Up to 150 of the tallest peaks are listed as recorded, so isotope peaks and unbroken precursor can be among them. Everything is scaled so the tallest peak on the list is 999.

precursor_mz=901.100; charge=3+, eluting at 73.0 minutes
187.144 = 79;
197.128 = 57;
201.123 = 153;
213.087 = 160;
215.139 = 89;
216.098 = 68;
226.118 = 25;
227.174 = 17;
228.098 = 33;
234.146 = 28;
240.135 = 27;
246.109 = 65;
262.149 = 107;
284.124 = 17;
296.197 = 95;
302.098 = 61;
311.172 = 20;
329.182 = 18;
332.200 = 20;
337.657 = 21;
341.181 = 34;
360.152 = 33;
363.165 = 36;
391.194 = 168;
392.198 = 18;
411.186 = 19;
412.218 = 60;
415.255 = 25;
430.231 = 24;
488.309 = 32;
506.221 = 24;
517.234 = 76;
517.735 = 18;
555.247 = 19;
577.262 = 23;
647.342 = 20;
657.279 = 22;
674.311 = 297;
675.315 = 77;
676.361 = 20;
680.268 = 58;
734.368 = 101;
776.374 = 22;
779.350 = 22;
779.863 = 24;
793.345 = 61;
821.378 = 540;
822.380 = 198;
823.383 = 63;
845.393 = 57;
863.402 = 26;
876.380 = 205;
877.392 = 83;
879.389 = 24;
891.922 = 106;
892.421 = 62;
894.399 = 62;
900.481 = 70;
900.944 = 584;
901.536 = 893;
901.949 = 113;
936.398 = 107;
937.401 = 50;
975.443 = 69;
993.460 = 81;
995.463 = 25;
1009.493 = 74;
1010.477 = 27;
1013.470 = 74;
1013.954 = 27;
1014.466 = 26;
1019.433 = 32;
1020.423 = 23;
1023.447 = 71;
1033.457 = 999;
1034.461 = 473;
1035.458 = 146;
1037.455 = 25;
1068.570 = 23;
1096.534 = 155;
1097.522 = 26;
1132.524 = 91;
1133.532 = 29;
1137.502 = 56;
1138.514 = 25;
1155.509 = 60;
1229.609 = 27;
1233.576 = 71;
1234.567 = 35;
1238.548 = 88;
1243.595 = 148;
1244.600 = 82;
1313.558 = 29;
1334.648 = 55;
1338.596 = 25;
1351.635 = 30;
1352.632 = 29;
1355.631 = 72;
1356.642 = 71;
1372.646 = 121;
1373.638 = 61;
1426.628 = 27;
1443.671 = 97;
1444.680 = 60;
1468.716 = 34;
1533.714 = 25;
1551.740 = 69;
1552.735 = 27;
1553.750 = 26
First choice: VTITNFPGDHSGELTVPDFPADESR, firm
Modifications: none
Formula: C118H177N31O42
Calculated mass: 2700.2667 Da
Cleavages seen: 14 of 24
Neutral mass: 2700.278 Da
Fragment assignments:
m/z 187.144: internal-TI-CO
m/z 197.128: internal-VP
m/z 201.123: b2
m/z 213.087: internal-PD
m/z 215.139: internal-TI
m/z 216.098: internal-TN
m/z 262.149: y2
m/z 284.124: internal-PAD
m/z 296.197: b3-H2O
m/z 311.172: internal-ITN-H2O
m/z 329.182: internal-ITN
m/z 337.657: y6^2+
m/z 360.152: internal-PDF
m/z 363.165: internal-TNF
m/z 391.194: y3
m/z 392.198: y3 13C
m/z 411.186: y7^2+
m/z 415.255: b4
m/z 430.231: internal-TITN
m/z 506.221: y4
m/z 517.234: y9^2+
m/z 517.735: y9^2+ 13C
m/z 577.262: y5
m/z 657.279: y6-NH3
m/z 674.311: y6
m/z 675.315: y6 13C
m/z 676.361: b6
m/z 776.374: b15-H2O^2+
m/z 821.378: y7
m/z 822.380: y7 13C
m/z 823.383: y7 13C2
m/z 936.398: y8
m/z 937.401: y8 13C
m/z 1013.470: y19^2+
m/z 1033.457: y9
m/z 1034.461: y9 13C
m/z 1035.458: y9 13C2
m/z 1132.524: y10
m/z 1133.532: y10 13C
m/z 1233.576: y11
m/z 1338.596: b13-NH3
m/z 1355.631: b13
m/z 1356.642: b13 13C
m/z 1468.716: b14
m/z 1551.740: b15-H2O
m/z 1552.735: b15-H2O 13C
m/z 1553.750: b15-H2O 13C2

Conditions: The sample originates from Dreissena polymorpha. Enzyme: trypsin. Analysis was carried out on Q Exactive.